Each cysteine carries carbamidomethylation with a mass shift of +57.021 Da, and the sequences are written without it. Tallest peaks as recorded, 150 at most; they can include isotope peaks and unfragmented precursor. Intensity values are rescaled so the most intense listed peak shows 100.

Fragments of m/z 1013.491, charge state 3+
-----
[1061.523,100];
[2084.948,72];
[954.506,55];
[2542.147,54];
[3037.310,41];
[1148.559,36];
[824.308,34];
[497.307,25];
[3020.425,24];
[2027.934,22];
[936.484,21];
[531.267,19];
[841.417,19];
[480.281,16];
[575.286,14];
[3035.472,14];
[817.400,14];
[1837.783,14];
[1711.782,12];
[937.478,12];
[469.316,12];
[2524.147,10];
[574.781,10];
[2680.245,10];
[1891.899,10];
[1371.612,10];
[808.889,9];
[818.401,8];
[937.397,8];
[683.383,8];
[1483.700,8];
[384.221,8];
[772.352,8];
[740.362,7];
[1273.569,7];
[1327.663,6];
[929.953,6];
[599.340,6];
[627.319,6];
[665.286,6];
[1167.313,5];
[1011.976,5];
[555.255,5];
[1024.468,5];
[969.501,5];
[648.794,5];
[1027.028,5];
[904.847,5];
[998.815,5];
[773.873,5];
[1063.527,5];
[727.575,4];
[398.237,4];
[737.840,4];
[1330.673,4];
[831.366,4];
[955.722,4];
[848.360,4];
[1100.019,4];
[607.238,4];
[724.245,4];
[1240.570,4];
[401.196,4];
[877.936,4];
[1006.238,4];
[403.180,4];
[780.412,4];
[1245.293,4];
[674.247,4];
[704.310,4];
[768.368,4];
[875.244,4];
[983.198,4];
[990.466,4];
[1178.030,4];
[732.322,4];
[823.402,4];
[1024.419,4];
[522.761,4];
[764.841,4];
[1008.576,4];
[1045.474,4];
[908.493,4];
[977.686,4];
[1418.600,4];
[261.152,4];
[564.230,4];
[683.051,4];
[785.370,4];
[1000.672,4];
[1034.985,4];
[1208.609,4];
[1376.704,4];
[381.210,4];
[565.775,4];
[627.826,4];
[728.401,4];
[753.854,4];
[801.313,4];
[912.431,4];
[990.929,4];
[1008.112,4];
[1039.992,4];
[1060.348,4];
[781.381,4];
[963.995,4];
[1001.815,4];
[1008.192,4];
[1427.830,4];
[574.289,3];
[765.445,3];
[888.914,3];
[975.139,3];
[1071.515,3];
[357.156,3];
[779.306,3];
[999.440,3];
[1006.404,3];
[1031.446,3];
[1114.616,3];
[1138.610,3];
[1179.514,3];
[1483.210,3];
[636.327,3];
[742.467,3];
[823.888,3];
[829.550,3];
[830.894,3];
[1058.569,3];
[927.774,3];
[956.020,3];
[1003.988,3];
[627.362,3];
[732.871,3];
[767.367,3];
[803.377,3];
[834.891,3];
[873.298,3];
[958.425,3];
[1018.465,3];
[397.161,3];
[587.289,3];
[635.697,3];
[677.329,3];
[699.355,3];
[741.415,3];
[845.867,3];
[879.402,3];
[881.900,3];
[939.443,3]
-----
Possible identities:
1) LGVNLPCSLPFESM(ox)TDLSPFDDNIVNK	probable, 90%
Molecular formula: C133H208N32O45S2; Share of listed intensity explained: 45%
Annotation: 1061.523 -> y9, 2084.948 -> y18, 954.506 -> b9, 2542.147 -> y22, 1148.559 -> y10, 497.307 -> b5, 936.484 -> b9-H2O, 531.267 -> y9(2+), 841.417 -> b8, 480.281 -> b5-NH3, 575.286 -> y10(2+) 13C, 817.400 -> y7, 1711.782 -> y15, 469.316 -> a5, 2524.147 -> y22-H2O, 574.781 -> y10(2+), 818.401 -> y7 13C, 384.221 -> b4, 1327.663 -> b12, 555.255 -> int PCSLP, 823.402 -> b8-H2O, 522.761 -> y9-NH3(2+), 261.152 -> y2, 565.775 -> y10-H2O(2+)

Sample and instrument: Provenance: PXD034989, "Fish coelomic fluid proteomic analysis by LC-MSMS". Proteolysis: trypsin. Spectra were acquired on timsTOF Pro.